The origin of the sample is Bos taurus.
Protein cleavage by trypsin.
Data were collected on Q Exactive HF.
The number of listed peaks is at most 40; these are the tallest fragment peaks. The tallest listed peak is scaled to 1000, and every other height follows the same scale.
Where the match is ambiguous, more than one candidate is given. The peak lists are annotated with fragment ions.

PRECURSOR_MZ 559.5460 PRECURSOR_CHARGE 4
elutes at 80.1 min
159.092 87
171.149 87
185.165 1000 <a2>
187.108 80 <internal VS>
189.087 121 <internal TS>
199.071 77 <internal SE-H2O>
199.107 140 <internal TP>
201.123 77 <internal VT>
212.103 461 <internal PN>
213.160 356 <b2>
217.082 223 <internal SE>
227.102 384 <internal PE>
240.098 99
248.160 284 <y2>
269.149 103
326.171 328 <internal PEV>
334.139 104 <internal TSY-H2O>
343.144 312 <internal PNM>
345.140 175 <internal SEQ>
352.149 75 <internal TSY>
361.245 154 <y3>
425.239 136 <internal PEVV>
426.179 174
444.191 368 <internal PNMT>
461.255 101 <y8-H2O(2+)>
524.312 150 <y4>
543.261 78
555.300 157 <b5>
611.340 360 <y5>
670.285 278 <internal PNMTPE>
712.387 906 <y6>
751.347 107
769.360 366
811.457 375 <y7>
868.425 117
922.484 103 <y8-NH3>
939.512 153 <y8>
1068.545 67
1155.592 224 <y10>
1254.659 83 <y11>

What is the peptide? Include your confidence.
LVPNMTPEVVSEQVTSYLTK
How sure: 99%

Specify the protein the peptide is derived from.
Cytosolic non-specific dipeptidase (CNDP2, Q3ZC84), residues 344 to 363.